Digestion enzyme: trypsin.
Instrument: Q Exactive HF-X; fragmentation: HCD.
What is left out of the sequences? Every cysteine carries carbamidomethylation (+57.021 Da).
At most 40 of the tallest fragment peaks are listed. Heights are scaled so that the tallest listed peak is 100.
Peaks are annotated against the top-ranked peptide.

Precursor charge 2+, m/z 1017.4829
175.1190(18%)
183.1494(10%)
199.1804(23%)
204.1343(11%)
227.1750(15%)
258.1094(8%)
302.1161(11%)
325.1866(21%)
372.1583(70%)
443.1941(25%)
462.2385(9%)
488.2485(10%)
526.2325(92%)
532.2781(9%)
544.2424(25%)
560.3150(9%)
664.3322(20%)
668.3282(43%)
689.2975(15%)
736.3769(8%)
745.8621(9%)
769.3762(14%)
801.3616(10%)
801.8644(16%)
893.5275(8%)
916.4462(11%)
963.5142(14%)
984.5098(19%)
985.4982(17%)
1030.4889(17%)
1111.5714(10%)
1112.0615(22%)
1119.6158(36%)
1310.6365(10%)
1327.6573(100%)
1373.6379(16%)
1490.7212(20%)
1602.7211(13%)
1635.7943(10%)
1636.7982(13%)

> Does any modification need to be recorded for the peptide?
Yes - cyclisation to pyroglutamate on the N-terminus and oxidation on M3.

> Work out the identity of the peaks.
y1 175.1190, y5 668.3282, y6 769.3762, y7 916.4462, y8 1030.4889, y11 1327.6573, y11^2 664.3322, y12 1490.7212, y12^2 745.8621, b3 372.1583, b4 443.1941, b5 544.2424, y11-NH3 1310.6365, b5-H2O 526.2325, b6-H2O 689.2975

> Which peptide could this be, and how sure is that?
[Gln->pyro-Glu]-QIM[Oxidation]ATYPSLNFTPHQMR
Chance of being right: 0.99
Alternative assignments: -

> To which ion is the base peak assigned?
You are looking at y11 at m/z 1327.6573, which corresponds to the last 11 residues (PSLNFTPHQMR), charge 1+.

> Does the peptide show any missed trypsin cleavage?
None.